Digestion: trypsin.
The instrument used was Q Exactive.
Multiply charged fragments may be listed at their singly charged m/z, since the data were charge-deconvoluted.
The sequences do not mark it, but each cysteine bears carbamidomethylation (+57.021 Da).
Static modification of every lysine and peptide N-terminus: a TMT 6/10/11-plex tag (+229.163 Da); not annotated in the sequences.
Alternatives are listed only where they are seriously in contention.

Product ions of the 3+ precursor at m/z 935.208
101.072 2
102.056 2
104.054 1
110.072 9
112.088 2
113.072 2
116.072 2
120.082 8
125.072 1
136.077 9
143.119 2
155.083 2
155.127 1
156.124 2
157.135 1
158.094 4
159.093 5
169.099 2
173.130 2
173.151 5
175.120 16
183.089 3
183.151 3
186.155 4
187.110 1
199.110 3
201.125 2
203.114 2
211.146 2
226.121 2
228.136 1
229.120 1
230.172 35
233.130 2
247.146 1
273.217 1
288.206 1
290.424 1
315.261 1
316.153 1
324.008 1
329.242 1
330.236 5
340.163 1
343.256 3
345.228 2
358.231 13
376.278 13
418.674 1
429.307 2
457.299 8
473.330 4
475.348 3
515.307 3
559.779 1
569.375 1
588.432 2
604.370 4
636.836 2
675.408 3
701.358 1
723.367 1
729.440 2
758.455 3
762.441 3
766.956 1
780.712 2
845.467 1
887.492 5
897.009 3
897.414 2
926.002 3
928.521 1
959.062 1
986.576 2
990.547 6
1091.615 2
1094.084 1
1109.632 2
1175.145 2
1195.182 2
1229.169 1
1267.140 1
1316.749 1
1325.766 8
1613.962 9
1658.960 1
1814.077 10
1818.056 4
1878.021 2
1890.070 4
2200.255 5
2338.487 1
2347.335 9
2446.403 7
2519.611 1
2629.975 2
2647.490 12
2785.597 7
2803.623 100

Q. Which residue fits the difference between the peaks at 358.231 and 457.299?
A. The match is valine (V): gap 99.068, residue mass 99.068.

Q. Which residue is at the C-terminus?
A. R = arginine.

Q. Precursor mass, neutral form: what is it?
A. Applying (m/z − 1.00728) × 3 yields 2802.602 Da.

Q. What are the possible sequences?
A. QVFASLDTVGVNKVEATVAQIR (0.99)

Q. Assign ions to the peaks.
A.
101.072 → Q immonium
102.056 → E immonium
112.088 → R-NH3 immonium
120.082 → F immonium
158.094 → y1-NH3
175.120 → y1
230.172 → intact tag
288.206 → y2
316.153 → internal SLD
330.236 → a1
358.231 → b1
429.307 → a2
457.299 → b2
604.370 → b3
675.408 → b4
729.440 → y11(2+)
758.455 → y7
762.441 → b5
887.492 → y8
959.062 → b14(2+)
986.576 → y9
990.547 → b7
1109.632 → b17(2+)
1613.962 → y13
1814.077 → y15
1818.056 → b13
2200.255 → y19
2347.335 → y20
2446.403 → y21
2803.623 → parent